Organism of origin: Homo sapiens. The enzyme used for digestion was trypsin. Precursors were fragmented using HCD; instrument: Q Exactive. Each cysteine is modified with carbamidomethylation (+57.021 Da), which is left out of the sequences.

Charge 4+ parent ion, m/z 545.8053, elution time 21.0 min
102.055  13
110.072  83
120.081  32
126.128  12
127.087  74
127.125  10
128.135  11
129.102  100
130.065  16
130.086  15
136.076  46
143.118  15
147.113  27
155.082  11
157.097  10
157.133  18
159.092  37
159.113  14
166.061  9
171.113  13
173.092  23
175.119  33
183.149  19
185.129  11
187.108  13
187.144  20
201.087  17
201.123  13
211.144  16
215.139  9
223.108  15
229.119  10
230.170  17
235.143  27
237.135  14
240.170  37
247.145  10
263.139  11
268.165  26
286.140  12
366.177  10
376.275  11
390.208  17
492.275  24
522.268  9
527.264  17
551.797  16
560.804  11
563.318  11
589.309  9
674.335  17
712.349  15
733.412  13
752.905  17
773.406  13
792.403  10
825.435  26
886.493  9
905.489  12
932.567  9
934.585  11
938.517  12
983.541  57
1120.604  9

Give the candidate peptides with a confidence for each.
KYVATLGVEVHPLVFHTNR
Chance of being right: 99%

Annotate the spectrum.
E immonium at 102.055 | H immonium at 110.072 | F immonium at 120.081 | Y immonium at 136.076 | y1 at 175.119 | internal GVE at 286.140 | internal EVH at 366.177 | y3 at 390.208 | y8++ at 492.275 | y4 at 527.264 | y9-H2O++ at 551.797 | y9++ at 560.804 | b5 at 563.318 | y5 at 674.335 | y13++ at 752.905 | y6 at 773.406 | y7 at 886.493 | y8 at 983.541 | y9 at 1120.604

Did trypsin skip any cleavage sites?
Yes, 1: after K1.